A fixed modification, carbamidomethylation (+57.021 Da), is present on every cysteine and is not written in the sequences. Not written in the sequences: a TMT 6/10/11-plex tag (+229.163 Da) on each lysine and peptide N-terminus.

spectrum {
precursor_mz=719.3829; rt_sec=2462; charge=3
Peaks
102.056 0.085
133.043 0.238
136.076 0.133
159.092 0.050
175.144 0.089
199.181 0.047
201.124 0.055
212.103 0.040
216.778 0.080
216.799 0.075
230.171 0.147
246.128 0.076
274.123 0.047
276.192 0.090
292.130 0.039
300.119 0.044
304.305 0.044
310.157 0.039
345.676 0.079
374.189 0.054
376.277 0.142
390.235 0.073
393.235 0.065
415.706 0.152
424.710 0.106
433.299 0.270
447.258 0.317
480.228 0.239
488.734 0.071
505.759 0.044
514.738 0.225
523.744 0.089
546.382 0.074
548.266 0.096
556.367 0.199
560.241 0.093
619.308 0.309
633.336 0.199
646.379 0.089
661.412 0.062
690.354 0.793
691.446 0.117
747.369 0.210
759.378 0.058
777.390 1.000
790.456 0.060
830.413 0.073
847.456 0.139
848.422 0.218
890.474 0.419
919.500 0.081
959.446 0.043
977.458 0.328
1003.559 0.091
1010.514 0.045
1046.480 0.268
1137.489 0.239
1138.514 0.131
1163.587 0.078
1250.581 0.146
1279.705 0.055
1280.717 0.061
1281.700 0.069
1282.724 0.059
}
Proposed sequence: YPGVSNYQVEEDIGK (confidence 0.99)
Elemental formula: C91[13C]8H152N20[15N]2O31
Calculated mass: 2155.1203 Da
Explained intensity: 17%
Bonds covered: 10 of 14
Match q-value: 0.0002
Measured neutral mass: 2155.127 Da
Matched peaks:
102.056	E immonium
136.076	Y immonium
230.171	intact tag
376.277	y1
393.235	b1
433.299	y2
546.382	y3
646.379	b4
661.412	y4
747.369	y11-NH3++
790.456	y5
847.456	b6
919.500	y6
1010.514	b7

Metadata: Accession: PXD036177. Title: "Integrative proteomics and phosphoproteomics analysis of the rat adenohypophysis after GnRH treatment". The sample material stems from Rattus norvegicus. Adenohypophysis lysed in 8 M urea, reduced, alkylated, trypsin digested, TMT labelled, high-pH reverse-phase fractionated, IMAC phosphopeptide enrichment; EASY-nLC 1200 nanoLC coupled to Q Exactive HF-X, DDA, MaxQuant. The sample: material: adenohypophysis; multiplexed conditions: negative control and GnRH (gonadorelin) treated. Digestion: trypsin. Fragmentation method: HCD.